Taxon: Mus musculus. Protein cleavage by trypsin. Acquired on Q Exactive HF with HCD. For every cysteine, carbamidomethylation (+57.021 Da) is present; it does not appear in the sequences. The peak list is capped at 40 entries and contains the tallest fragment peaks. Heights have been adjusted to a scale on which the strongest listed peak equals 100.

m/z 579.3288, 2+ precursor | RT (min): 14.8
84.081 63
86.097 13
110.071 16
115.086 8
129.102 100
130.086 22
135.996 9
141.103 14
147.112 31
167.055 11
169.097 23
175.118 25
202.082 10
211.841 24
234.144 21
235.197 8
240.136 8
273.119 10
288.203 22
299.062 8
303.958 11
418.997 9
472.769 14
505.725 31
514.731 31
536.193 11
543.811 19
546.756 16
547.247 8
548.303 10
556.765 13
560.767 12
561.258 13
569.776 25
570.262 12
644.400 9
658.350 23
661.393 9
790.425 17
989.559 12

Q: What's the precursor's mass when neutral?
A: That works out to 1156.643 Da: (m/z − 1.00728) × 2.

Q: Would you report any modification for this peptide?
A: No, none.

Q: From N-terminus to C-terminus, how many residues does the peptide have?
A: Its length is 12 residues.

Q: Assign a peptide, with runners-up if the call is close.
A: APAKELGASVSK, confident

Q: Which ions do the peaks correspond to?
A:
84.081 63 K-NH3 immonium
86.097 13 L/I immonium
110.071 16 none
115.086 8 none
129.102 100 y1-H2O
130.086 22 y1-NH3
135.996 9 none
141.103 14 a2
147.112 31 y1
167.055 11 none
169.097 23 b2
175.118 25 none
202.082 10 none
211.841 24 none
234.144 21 y2
235.197 8 none
240.136 8 b3
273.119 10 none
288.203 22 none
299.062 8 none
303.958 11 none
418.997 9 none
472.769 14 none
505.725 31 none
514.731 31 none
536.193 11 none
543.811 19 y11^2
546.756 16 none
547.247 8 none
548.303 10 y6
556.765 13 none
560.767 12 none
561.258 13 none
569.776 25 none
570.262 12 none
644.400 9 none
658.350 23 none
661.393 9 y7
790.425 17 y8
989.559 12 y10

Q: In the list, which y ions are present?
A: y1, y2, y6, y7, y8, y10 and y11.